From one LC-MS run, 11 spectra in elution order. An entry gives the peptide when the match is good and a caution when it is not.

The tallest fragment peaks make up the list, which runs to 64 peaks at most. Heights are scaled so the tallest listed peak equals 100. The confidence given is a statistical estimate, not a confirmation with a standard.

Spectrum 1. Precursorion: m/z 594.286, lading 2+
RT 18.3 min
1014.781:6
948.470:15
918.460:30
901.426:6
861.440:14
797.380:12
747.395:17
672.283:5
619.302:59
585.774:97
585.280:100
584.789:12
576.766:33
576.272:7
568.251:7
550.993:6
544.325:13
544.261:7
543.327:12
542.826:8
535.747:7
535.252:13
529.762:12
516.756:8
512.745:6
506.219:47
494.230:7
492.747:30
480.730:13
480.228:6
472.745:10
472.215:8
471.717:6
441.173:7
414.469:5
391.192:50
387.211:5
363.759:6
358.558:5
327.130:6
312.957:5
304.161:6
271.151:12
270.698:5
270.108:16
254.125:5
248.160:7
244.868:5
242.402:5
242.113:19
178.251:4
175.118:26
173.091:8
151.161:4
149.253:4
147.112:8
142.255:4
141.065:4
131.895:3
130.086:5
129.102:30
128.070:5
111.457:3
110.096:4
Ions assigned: 175.118 y1 | 304.161 y2 | 391.192 y3 | 506.219 y4 | 619.302 y5 | 747.395 y6 | 861.440 y7 | 918.460 y8 | 516.756 y9^2 | 270.108 b2 | 327.130 b3 | 441.173 b4 | 797.380 b7 | 901.426 y8-NH3 | 128.070 a1 | 242.113 a2 | 585.280 precursor-H2O^2 | 585.774 precursor-NH3^2
Potential peptides: {"(+26)-ENGNKLDSER": "90%"}
Mods: an acetaldehyde adduct on the N-terminus; Monoisotopic mass: 1186.5578 Da; Precursor neutral mass: 1186.557 Da; Residues whose order the peaks leave open: none

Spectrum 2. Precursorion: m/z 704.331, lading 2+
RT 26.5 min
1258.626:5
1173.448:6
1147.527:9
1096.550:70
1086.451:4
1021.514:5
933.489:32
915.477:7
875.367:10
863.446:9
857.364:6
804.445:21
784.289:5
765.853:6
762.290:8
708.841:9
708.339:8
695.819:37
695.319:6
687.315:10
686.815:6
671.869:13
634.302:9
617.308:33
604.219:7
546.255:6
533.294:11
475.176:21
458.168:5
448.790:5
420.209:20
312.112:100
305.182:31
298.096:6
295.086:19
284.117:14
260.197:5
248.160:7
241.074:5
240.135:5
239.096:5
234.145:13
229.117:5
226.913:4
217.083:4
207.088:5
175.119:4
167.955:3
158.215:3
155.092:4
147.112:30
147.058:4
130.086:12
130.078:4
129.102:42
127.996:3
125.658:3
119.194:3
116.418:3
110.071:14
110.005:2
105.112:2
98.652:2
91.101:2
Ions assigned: 147.112 y1 | 248.160 y2 | 305.182 y3 | 420.209 y4 | 533.294 y5 | 804.445 y8 | 933.489 y9 | 1096.550 y10 | 617.308 y11^2 | 312.112 b2 | 475.176 b3 | 604.219 b4 | 762.290 b6 | 875.367 b7 | 129.102 y1-H2O | 130.086 y1-NH3 | 915.477 y9-H2O | 857.364 b7-H2O | 147.058 a1 | 284.117 a2 | 695.819 precursor-NH3^2 | 229.117 int. ID | 110.071 Imm-H
Potential peptides: {"C(pam)HYEGTLIDGTK": "90%"}
Mods: propionamide on C1; Monoisotopic mass: 1406.6500 Da; Precursor neutral mass: 1406.647 Da; Residues whose order the peaks leave open: G5-T6

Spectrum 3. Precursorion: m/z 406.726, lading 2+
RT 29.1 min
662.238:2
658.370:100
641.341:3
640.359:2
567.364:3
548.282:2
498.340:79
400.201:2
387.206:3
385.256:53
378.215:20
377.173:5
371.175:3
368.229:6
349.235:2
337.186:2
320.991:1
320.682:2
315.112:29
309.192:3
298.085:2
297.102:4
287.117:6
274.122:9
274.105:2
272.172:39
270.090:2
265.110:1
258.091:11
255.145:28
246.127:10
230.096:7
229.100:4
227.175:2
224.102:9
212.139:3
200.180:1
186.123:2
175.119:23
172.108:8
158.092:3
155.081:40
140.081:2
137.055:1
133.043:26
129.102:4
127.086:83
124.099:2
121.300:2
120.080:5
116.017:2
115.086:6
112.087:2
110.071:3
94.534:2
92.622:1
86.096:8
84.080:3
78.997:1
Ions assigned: 175.119 y1 | 272.172 y2 | 385.256 y3 | 498.340 y4 | 658.370 y5 | 378.215 y6^2 | 155.081 b2 | 315.112 b3 | 158.092 y1-NH3 | 255.145 y2-NH3 | 368.229 y3-NH3 | 641.341 y5-NH3 | 297.102 b3-H2O | 127.086 a2 | 287.117 a3 | 227.175 int. IL | 230.096 int. PC(cam)-CO | 246.127 int. C(cam)I-CO | 258.091 int. PC(cam) | 274.122 int. C(cam)I | 371.175 int. PC(cam)I | 387.206 int. C(cam)IL | 86.096 Imm-L/I | 112.087 Imm-R-NH3 | 133.043 Imm-C(cam)
Potential peptides: {"GPC(cam)ILPR": "99%"}
Mods: carbamidomethylation on C3; Monoisotopic mass: 811.4374 Da; Precursor neutral mass: 811.437 Da; Residues whose order the peaks leave open: none

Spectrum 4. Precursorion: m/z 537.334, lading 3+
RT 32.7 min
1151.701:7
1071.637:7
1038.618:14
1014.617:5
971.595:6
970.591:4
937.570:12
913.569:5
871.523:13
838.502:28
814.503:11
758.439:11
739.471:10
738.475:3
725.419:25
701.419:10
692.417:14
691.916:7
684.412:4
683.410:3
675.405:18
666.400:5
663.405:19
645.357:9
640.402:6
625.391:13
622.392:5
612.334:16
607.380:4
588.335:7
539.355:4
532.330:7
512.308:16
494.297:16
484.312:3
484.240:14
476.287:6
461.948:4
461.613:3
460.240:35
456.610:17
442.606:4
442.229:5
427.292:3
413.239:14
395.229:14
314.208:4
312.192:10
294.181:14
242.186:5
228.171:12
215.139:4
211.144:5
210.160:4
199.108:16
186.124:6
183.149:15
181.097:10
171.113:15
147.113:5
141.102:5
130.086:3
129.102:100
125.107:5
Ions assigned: 147.113 y1 | 460.240 y4 | 645.357 y5 | 758.439 y6 | 871.523 y7 | 970.591 y8 | 1071.637 y9 | 691.916 y12^2 | 461.613 y12^3 | 228.171 b2 | 539.355 b5 | 640.402 b6 | 739.471 b7 | 129.102 y1-H2O | 130.086 y1-NH3 | 442.229 y4-H2O | 210.160 b2-H2O | 211.144 b2-NH3 | 622.392 b6-H2O | 312.192 b6-NH3^2 | 314.208 int. LTV | 413.239 int. PTLT | 427.292 int. LTVI | 512.308 int. PTLTV | 625.391 int. PTLTVI | 461.948 y12^3 iso1
Potential peptides: {"KVPTLTVIIK(cam)PTDK": "60%", "anything else": "40%"}
Precursor neutral mass: 1608.980 Da

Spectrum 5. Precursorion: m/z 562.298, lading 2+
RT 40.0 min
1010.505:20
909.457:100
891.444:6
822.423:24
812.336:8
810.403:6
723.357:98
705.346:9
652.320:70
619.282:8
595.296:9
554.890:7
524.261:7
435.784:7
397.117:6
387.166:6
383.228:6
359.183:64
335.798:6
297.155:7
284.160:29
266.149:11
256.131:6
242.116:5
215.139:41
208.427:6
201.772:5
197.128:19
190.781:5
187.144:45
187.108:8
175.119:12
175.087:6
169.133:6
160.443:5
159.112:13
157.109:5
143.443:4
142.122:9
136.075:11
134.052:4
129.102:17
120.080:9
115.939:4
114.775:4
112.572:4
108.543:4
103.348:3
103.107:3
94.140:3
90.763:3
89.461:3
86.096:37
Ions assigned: 175.119 y1 | 524.261 y3 | 595.296 y4 | 652.320 y5 | 723.357 y6 | 822.423 y7 | 909.457 y8 | 1010.505 y9 | 215.139 b2 | 157.109 y1-H2O | 359.183 y2-H2O | 891.444 y8-H2O | 197.128 b2-H2O | 284.160 b3-H2O | 383.228 b4-H2O | 187.144 a2 | 159.112 int. SV-CO | 187.108 int. SV | 86.096 Imm-L/I | 120.080 Imm-F
Potential peptides: {"LTSVAGAFW(ox)R": "75%", "anything else": "25%"}
Precursor neutral mass: 1122.581 Da

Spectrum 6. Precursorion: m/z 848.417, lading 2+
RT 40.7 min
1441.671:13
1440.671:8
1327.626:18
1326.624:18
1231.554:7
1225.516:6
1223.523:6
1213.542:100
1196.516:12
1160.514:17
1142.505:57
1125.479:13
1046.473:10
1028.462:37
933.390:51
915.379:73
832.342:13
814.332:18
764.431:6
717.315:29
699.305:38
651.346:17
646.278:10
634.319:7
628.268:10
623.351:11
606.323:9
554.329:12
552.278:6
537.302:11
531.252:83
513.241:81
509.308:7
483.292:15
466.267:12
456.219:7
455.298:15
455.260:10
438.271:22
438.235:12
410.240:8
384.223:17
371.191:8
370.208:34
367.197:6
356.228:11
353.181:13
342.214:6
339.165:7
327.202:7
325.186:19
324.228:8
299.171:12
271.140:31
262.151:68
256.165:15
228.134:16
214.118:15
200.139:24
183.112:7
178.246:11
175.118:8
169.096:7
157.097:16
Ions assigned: -
Potential peptides: unidentified
Precursor neutral mass: 1694.819 Da

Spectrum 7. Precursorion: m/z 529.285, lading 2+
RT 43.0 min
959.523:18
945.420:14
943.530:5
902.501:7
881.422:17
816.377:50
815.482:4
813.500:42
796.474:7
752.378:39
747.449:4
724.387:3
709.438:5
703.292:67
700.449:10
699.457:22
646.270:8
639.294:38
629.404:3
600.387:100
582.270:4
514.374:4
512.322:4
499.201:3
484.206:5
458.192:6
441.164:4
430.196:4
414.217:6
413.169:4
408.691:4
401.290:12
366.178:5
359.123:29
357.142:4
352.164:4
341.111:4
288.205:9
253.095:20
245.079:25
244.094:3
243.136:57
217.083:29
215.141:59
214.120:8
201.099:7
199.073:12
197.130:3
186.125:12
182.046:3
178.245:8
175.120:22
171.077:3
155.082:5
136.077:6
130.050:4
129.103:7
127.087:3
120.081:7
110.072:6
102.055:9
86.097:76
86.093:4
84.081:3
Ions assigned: 175.120 y1 | 288.205 y2 | 401.290 y3 | 600.387 y5 | 699.457 y6 | 813.500 y7 | 245.079 b2 | 359.123 b3 | 458.192 b4 | 512.322 y4-NH3 | 796.474 y7-NH3 | 341.111 b3-H2O | 441.164 b4-NH3 | 217.083 a2 | 430.196 a4 | 86.097 Imm-L/I | 102.055 Imm-E
Potential peptides: {"N(deam)ENVAQLLR": "85%", "anything else": "15%"}
Mods: deamidation on N1; Monoisotopic mass: 1056.5564 Da; Precursor neutral mass: 1056.555 Da; Residues whose order the peaks leave open: N1-E2, A5-Q6

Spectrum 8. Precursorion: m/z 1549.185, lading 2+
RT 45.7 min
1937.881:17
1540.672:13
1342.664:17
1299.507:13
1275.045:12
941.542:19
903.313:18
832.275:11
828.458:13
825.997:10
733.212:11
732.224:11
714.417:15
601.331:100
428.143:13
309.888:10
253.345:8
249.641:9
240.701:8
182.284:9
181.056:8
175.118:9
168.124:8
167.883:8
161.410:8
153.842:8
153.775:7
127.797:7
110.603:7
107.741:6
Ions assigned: 175.118 y1 | 601.331 y5 | 714.417 y6 | 828.458 y7 | 941.542 y8 | 1342.664 y12
Potential peptides: {"QNNDC(cam)DVAIQGYTDASGNDDINIPLSER at M+3": "30%", "QN(deam)NDC(cam)DVAIQGYTDASGNDDINIPLSER at M+2": "10%", "QNN(deam)DC(cam)DVAIQGYTDASGNDDINIPLSER at M+2": "5%", "QNNDC(cam)DVAIQGYTDASGN(deam)DDINIPLSER at M+2": "5%", "anything else": "50%"}
Deamidation and a 13C precursor both add about 1 Da.
Precursor neutral mass: 3096.355 Da (M+3 peak)

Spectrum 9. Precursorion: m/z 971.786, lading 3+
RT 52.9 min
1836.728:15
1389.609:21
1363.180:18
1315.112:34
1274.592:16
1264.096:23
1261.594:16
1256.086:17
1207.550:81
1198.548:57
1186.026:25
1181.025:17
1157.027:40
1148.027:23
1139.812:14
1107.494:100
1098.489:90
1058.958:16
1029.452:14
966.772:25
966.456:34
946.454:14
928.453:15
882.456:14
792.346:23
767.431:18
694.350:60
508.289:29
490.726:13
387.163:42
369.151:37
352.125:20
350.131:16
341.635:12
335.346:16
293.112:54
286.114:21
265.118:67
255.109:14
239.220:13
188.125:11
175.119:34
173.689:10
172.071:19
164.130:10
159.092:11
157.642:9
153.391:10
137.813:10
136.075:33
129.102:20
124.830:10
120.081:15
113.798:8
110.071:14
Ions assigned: 175.119 y1 | 508.289 y4 | 694.350 y6 | 1058.958 y18^2 | 1107.494 y19^2 | 1157.027 y20^2 | 1207.550 y21^2 | 1264.096 y22^2 | 172.071 b2 | 286.114 b3 | 387.163 b4 | 792.346 y7-NH3 | 1098.489 y19-H2O^2 | 1148.027 y20-H2O^2 | 1198.548 y21-H2O^2 | 369.151 b4-H2O | 265.118 int. EY-CO | 293.112 int. EY | 350.131 int. GEY | 120.081 Imm-F | 136.075 Imm-Y
Potential peptides: {"NGNTITVPAGQYILYGQFEDGEYGIR plus a potassium ion in place of a proton (+37.956 Da), site not determined": "40%", "anything else": "60%"}
Precursor neutral mass: 2912.336 Da

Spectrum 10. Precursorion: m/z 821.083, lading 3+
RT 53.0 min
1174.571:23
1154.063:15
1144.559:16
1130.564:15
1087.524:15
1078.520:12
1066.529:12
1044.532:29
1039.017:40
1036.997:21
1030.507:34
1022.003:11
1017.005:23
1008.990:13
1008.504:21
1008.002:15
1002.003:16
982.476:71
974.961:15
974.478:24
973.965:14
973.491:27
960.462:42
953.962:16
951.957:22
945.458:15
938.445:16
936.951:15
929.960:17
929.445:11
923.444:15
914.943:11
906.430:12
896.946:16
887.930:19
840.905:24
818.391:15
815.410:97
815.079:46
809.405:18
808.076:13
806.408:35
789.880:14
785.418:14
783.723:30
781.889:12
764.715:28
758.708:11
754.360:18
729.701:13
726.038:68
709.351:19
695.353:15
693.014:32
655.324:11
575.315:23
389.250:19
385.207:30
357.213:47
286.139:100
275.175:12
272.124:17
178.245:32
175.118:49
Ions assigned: -
Potential peptides: unassigned
Precursor neutral mass: 2460.227 Da

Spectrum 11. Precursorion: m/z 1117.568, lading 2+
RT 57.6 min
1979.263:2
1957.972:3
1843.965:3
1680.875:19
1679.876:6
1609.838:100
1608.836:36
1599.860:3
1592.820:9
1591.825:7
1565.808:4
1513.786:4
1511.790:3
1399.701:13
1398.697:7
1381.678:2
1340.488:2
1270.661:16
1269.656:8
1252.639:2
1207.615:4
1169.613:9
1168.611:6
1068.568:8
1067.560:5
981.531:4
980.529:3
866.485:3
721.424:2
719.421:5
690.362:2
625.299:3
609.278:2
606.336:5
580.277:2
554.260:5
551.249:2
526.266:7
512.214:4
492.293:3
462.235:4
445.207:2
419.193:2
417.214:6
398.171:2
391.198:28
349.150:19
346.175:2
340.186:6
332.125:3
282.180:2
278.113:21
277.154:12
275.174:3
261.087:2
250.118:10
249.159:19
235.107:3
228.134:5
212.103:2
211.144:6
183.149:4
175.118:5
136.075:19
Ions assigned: 175.118 y1 | 492.293 y4 | 606.336 y5 | 719.421 y6 | 866.485 y7 | 980.529 y8 | 1067.560 y9 | 1168.611 y10 | 1269.656 y11 | 1398.697 y12 | 1511.790 y13 | 1608.836 y14 | 1679.876 y15 | 277.154 b2 | 391.198 b3 | 554.260 b4 | 625.299 b5 | 1252.639 y11-NH3 | 1381.678 y12-NH3 | 1591.825 y14-NH3 | 249.159 a2 | 526.266 a4 | 282.180 int. APL | 340.186 int. PLE | 349.150 int. NYA | 462.235 int. INYA | 136.075 Imm-Y | 981.531 y8 iso1 | 1068.568 y9 iso1 | 1169.613 y10 iso1 | 1270.661 y11 iso1 | 1399.701 y12 iso1 | 1592.820 y14-NH3 iso1 | 1609.838 y14 iso1 | 1680.875 y15 iso1
Potential peptides: {"YINYAPLETTSNFINGFIR at M+1": "99%"}
Mods: none; Monoisotopic mass: 2232.1215 Da; Precursor neutral mass: 2233.121 Da (M+1 peak); Residues whose order the peaks leave open: Y1-I2, G16-I18

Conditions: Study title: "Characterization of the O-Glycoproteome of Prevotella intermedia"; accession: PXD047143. The sample comes from Prevotella intermedia ATCC 25611 = DSM 20706. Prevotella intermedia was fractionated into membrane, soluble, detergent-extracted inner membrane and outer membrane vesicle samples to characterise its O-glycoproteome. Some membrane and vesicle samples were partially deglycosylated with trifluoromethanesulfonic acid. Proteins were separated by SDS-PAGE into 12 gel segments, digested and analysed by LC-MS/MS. Sample conditions: strain: ATCC 25611. Cleaved with trypsin. MS used: Orbitrap Fusion Lumos.